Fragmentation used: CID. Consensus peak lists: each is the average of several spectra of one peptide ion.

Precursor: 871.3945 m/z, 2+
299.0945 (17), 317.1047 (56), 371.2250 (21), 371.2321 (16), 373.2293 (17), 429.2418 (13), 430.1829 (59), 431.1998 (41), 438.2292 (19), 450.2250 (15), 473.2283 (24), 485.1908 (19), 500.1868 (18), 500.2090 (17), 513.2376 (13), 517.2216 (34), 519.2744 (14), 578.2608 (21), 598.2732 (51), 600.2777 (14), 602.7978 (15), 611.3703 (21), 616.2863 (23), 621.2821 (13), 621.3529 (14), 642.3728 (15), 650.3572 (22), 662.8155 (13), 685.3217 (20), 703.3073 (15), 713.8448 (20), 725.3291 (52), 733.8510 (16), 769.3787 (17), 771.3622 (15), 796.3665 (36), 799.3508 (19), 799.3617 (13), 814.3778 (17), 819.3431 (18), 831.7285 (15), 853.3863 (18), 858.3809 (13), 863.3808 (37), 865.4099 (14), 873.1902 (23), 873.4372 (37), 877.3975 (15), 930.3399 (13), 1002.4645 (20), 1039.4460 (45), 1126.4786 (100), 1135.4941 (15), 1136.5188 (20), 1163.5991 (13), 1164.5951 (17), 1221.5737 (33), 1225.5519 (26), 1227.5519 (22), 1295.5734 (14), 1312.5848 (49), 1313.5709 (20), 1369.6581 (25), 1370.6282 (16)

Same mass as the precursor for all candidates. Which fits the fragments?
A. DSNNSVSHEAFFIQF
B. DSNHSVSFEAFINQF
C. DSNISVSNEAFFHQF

Option C.

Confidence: almost certain
Ion assignments:
| m/z | ion |
|---|---|
| 1126.4786 | y9 |
| 430.1829 | b4 |
| 317.1047 | b3 |
| 725.3291 | y5 |
| 598.2732 | b6-H2O |
| 1312.5848 | y11 |
| 1039.4460 | y8 |
| 431.1998 | y3 |
| 796.3665 | y6 |
| 517.2216 | b5 |
| 1225.5519 | y10 |
| 616.2863 | b6 |
| 578.2608 | y4 |
| 1313.5709 | y11 M+1 |
| 685.3217 | b7-H2O |
| 500.1868 | b5-NH3 |
| 299.0945 | b3-H2O |
| 703.3073 | b7 |
| 1295.5734 | y11-NH3 |
| 799.3617 | b8-H2O |